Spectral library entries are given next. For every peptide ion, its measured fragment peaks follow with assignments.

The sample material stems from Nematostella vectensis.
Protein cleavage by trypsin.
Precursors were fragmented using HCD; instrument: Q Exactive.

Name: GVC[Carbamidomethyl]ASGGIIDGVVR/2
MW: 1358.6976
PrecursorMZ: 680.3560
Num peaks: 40
101.071 97
110.072 129
120.081 486
129.102 243 a2
133.043 209 immonium C(cam)
136.076 999
159.092 88
175.119 234 y1
182.129 221
183.113 191
200.139 366
204.080 77
210.123 120
223.107 121
226.119 87
228.134 153
249.160 245
277.155 86
283.143 86
303.177 481
317.127 127 b3
391.199 70
430.277 120 y4
447.236 79
517.307 122
594.299 215
622.294 72
658.391 97 y6
671.812 188
736.339 78
760.413 93
817.431 227
823.369 280
828.500 80 y8
873.437 113
885.520 177 y9
970.436 248
972.544 229 y10
1043.588 105 y11
1133.499 419
Reliability: 0.99

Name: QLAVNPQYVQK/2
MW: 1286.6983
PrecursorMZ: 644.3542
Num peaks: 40
101.071 159 a1
102.055 151
129.102 290 y1-H2O
136.076 441 immonium Y
147.113 222 y1
175.119 247
196.144 194
197.128 309
199.107 139
204.134 263
214.155 598 a2
224.139 194 b2-H2O
225.098 126
227.102 195
242.150 355 b2
251.102 132
258.144 160 y2-NH3
279.097 297
296.160 161 b3-NH3
313.186 235 b3
367.236 133
408.140 273
523.300 146
531.825 169
537.305 131 y4
587.773 999
635.352 464 parent-H2O²⁺
652.340 217
653.344 236
762.414 673 y6
765.425 196
766.427 220
876.452 310 y7
877.430 199
942.452 175
948.446 178
975.523 131 y8
1015.494 180
1046.562 319 y9
1077.485 137
Reliability: 0.99

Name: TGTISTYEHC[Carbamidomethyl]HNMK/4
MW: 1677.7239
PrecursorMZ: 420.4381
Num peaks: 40
129.102 494 y1-H2O
130.086 195 y1-NH3
131.082 330 a2
136.076 999 immonium Y
143.118 109
147.113 271 y1
159.076 349 b2
169.134 107
173.110 90
187.144 542
208.616 90
214.119 87
226.155 167
237.123 194 int. TY-CO
242.113 233 b3-H2O
249.098 91 int. EH-H2O
260.123 200 b3
265.117 119 int. TY
267.109 84 int. EH
278.153 140 y2
284.161 86
298.097 100 int. HC[Carbamidomethyl]
327.202 172
355.198 119 b4-H2O
392.196 187 y3
413.676 348 y6²⁺
416.227 222
469.192 274 y7-H2O²⁺
478.197 120 y7²⁺
515.194 103
525.275 100
529.255 170 y4
559.728 392 y8²⁺
610.252 252 y9²⁺
627.246 208
636.242 102
653.768 491 y10²⁺
679.351 122
689.285 260 y5
826.342 212 y6
Reliability: 0.99